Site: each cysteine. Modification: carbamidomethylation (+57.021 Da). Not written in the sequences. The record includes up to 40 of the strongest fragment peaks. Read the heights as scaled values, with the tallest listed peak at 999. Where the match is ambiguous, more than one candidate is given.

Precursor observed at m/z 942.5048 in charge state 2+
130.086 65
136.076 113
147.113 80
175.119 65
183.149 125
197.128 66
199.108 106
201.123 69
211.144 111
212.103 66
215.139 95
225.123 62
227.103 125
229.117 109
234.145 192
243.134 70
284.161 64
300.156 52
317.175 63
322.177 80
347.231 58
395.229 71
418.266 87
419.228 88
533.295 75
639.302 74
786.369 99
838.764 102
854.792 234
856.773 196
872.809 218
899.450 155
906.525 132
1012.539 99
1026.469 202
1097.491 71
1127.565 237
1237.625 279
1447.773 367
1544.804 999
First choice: EPLPPLSEDFLLDALSK
Conf.: 99%
Elemental formula: C87H138N18O28; Calculated mass: 1882.9928 Da; Intensity explained: 42%; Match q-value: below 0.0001; Stretches of unproven order: E1-P2, L3-P4, P5-L6, S7-D9, F10-L12
Explained peaks: y1-NH3 (130.086), y1 (147.113), internal-PL-CO (183.149), a2 (199.108), internal-LS (201.123), internal-PL (211.144), b2 (227.103), internal-LD (229.117), y2 (234.145), internal-LDA (300.156), b3-H2O (322.177), y3 (347.231), internal-PPLS (395.229), y4 (418.266), b4-H2O (419.228), y5 (533.295), internal-PPLSED (639.302), y8 (906.525), y11 (1237.625), y13 (1447.773)

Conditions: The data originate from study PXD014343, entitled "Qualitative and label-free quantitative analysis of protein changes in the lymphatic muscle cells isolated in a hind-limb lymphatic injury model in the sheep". This sample is of Ovis aries origin. The sample: material: primary lymphatic muscle cells (cultured); medium: DMEM high glucose with 10% fetal bovine serum; pooling: cells pooled from three sheep by leg of origin. Protease for the digest: trypsin. Spectrometer: Q Exactive.